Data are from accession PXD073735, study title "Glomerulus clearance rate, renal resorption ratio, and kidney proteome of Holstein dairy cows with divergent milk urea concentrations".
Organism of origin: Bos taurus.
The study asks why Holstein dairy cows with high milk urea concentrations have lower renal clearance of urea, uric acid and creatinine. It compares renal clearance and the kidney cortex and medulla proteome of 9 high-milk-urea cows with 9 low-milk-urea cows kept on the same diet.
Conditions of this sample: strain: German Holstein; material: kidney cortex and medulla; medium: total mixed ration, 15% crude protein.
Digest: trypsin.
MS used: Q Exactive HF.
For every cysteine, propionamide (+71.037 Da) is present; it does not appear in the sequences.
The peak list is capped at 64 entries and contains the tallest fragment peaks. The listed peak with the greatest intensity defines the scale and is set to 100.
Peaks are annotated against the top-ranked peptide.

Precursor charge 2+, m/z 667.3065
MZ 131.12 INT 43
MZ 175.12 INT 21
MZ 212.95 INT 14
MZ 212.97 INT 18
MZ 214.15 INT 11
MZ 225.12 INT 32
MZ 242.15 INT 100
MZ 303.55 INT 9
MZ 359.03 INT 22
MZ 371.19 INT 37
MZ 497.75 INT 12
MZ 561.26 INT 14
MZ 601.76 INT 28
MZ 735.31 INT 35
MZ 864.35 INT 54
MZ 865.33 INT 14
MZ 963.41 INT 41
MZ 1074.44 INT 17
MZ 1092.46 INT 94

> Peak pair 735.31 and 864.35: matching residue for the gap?
A residue mass of 129.04, that of glutamate (E), matches the observed gap of 129.04.

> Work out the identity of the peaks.
175.12 is y1 | 561.26 is y4 | 735.31 is y5 | 864.35 is y6 | 963.41 is y7 | 1092.46 is y8 | 242.15 is b2 | 371.19 is b3 | 1074.44 is y8-H2O | 601.76 is y9-H2O²⁺ | 225.12 is b2-NH3 | 214.15 is a2

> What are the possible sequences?
LQEVECEEQR, probability 99%

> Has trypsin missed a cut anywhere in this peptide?
No.

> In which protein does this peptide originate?
Sorting nexin-1 (SNX1, Q05B62), residues 313 to 322.

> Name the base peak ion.
The ion b2 accounts for m/z 242.15: the first 2 residues (LQ), charge 1+.

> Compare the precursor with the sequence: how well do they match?
Calc. m/z 667.3063, error +0.4 ppm.